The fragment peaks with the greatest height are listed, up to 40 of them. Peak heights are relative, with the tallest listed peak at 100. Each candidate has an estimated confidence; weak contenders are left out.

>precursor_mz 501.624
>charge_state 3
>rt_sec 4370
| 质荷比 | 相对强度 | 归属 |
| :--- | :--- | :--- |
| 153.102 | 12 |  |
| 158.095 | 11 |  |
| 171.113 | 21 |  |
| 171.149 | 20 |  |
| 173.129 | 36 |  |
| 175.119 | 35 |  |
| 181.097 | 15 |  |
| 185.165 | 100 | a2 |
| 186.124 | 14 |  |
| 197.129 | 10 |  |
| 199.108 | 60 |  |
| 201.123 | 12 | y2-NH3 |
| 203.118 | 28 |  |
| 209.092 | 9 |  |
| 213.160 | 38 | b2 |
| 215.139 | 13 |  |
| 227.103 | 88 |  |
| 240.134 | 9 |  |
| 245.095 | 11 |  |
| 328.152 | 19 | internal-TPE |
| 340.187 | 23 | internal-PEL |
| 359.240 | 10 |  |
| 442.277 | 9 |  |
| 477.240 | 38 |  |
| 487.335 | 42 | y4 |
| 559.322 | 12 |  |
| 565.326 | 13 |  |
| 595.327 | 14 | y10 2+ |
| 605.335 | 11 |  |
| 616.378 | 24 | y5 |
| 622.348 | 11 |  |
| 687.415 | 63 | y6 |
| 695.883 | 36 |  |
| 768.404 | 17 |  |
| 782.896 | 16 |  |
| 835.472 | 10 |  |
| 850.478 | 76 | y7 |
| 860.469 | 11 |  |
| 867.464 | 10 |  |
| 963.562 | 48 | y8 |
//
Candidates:
- VLTPELYAELRAK: secure
PTMs: none | Formula: C69H115N17O20 | Explained intensity: 43% | Backbone bonds with an ion: 7 of 12 | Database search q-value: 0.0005 | Source protein: Creatine kinase B-type (CKB, A0A9L0S9S1) | Location: 115-127 | Neutral mass: 1501.850 Da

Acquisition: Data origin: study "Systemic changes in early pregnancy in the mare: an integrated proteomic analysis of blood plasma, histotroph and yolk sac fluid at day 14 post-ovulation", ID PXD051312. Organism: Equus caballus. The protease here was trypsin. Dissociation method: HCD.